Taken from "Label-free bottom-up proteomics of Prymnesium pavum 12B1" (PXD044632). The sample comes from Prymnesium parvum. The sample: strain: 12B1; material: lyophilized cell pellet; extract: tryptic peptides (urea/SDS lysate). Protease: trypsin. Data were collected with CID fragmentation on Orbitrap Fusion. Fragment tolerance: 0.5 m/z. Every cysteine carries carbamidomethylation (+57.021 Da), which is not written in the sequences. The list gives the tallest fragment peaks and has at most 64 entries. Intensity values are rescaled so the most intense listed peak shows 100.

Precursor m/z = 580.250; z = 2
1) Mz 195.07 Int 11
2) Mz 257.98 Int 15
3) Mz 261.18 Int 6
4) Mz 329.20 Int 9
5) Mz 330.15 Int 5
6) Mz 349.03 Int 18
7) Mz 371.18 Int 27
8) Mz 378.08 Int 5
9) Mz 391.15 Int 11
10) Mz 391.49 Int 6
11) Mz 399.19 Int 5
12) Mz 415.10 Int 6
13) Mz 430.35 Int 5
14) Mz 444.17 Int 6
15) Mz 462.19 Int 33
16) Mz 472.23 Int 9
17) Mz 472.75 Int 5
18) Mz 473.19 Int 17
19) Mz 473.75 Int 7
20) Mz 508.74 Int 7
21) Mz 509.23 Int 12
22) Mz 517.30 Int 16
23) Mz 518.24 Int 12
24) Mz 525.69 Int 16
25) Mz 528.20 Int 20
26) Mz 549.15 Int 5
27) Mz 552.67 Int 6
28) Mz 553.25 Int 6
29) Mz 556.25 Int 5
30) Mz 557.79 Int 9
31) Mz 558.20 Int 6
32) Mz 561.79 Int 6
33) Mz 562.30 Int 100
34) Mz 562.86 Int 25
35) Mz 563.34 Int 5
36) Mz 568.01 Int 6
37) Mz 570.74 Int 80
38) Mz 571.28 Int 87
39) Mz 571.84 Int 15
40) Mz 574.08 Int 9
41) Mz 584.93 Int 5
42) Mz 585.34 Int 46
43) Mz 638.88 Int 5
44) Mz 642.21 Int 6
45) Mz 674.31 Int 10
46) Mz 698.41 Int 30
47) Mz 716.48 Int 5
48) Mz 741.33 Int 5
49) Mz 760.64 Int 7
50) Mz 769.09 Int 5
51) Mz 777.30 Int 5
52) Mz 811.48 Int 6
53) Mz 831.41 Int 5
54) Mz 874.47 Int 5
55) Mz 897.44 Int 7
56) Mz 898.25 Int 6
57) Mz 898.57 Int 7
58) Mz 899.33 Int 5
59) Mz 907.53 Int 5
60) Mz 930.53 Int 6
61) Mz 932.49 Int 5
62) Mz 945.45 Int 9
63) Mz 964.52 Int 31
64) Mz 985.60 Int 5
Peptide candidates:
- [Formyl]-CCLIGHSER [highly likely, 90%]
PTMs: formylation on the N-terminus; Bond coverage: 5 of 8; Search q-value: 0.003; From protein: Triosephosphate isomerase (AB1Y20_020169, A0AB34JWJ5); Species: Prymnesium parvum; Measured neutral mass: 1158.485 Da; Residues whose order the peaks leave open: C1-C2, S7-R9
Peak annotations: [(391.15, "y3"), (528.20, "y4"), (585.34, "y5"), (698.41, "y6"), (811.48, "y7"), (349.03, "b2"), (462.19, "b3"), (444.17, "b3-H2O"), (741.33, "a6"), (571.28, "prec-H2O(2+)")]